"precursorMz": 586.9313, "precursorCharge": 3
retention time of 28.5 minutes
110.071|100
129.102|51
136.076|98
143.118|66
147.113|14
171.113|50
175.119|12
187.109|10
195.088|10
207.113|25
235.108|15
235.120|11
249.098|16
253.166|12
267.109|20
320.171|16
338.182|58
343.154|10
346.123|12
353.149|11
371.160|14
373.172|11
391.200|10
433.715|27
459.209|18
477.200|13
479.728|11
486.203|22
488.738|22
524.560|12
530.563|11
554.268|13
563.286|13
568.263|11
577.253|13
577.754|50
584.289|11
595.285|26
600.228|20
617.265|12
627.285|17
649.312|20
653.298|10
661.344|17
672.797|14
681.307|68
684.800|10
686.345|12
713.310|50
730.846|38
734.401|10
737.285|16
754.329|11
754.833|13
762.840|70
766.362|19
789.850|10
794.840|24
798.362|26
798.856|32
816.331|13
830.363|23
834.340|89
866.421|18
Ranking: {"VAYGDM(ox)GNHHNRPM(ox)K": "confident, 99%"}
Share of listed intensity explained: 48%
Neutral mass: 1757.772 Da
Stretches of unproven order: M6-H10, N11-R12, P13-M14
Fragment matches: immonium H at 110.071; y1-H2O at 129.102; immonium Y at 136.076; a2 at 143.118; y1 at 147.113; b2 at 171.113; b4 at 391.200; y10-CH4SO^2+ at 595.285; y10^2+ at 627.285; y5 at 661.344; y12-CH4SO^2+ at 681.307; b12^2+ at 684.800; y12^2+ at 713.310; y6-CH4SO at 734.401; y13-CH4SO^2+ at 762.840; y13^2+ at 794.840; y14-CH4SO^2+ at 798.362; y14-CH4SO^2+ isotope at 798.856; y14^2+ at 830.363

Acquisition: Peptides were produced with trypsin as the protease. Spectra were recorded on Orbitrap Exploris 480 using HCD fragmentation.